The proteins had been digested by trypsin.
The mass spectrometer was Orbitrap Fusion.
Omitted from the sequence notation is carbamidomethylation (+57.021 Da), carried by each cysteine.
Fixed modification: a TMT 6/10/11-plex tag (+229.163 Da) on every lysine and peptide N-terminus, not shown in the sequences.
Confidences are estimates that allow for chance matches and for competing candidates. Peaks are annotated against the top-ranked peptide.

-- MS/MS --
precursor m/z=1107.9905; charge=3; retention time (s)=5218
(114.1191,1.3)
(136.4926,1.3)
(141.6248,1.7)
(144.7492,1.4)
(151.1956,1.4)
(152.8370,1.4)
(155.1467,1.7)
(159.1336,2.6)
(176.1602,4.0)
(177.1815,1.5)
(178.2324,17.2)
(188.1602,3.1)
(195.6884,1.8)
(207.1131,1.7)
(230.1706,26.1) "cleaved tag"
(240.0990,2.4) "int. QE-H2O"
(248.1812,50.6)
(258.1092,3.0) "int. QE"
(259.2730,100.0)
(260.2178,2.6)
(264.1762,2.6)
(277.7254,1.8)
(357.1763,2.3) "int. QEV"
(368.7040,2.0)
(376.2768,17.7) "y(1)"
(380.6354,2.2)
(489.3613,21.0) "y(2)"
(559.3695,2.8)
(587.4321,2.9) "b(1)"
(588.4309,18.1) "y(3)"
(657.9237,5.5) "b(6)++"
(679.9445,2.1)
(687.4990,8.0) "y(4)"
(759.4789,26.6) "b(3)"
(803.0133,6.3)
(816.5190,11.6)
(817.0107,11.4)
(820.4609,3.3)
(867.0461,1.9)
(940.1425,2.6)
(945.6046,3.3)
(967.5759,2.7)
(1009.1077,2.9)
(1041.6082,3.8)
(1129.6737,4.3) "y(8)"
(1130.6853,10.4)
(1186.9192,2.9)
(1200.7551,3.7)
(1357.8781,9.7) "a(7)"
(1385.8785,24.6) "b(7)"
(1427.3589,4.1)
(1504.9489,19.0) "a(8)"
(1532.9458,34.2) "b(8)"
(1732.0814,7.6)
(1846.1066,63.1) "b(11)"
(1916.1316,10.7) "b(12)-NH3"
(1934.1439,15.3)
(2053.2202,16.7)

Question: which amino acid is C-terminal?
K = lysine.

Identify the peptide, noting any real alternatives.
KGDKPTAFVVDSFIGQQEVVLK [99%]

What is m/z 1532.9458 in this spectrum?
At m/z 1532.9458: b(8), corresponding to the first 8 residues (KGDKPTAF), charge 1+.

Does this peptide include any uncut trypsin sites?
Cleavage did not occur after K1; the total is 1.

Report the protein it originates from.
Chemotaxis protein CheA (cheA, P29072), residues 617 to 638.